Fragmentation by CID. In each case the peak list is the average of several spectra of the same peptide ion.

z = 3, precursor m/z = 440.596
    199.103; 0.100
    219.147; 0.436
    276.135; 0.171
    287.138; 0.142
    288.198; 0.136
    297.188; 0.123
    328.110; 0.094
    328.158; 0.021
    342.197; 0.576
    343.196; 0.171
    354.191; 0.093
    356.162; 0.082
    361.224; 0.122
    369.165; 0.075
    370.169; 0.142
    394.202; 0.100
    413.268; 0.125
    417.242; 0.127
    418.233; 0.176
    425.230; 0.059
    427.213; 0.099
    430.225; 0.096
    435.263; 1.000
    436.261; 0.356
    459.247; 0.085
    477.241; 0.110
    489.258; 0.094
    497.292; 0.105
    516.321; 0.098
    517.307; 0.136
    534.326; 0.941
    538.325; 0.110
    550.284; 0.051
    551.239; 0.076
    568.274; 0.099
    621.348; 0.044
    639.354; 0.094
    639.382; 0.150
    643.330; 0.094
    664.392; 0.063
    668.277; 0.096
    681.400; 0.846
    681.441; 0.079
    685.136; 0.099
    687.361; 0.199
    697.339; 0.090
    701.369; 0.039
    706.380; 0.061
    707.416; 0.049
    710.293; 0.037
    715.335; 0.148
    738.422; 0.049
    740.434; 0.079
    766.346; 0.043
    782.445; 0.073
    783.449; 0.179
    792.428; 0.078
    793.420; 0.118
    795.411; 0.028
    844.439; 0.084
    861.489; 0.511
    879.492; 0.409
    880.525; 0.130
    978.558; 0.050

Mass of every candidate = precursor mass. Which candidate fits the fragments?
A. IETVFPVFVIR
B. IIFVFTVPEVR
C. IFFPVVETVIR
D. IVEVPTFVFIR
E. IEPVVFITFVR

Best fit: D
Matching the b and y ions to the spectrum gives 3 for A, 0 for B, 1 for C, 8 for D and 2 for E.

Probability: 99%
Fragment ions: 288.198 y2+ +IR | 435.263 y3+ +F | 534.326 y4+ +V | 681.400 y5+ +F | 782.445 y6+ +T | 879.492 y7+ +P | 978.558 y8+ +V | 342.197 b3+ +IVE | 639.354 b6+ +VPT | 418.233 y3-NH3+ | 516.321 y4-H2O+ | 517.307 y4-NH3+ | 861.489 y7-H2O+ | 621.348 b6-H2O+ | 199.103 int PT | 394.202 int FVF | 425.230 int VEVP | 427.213 int EVPT | 343.196 b3+ isotope | 436.261 y3+ isotope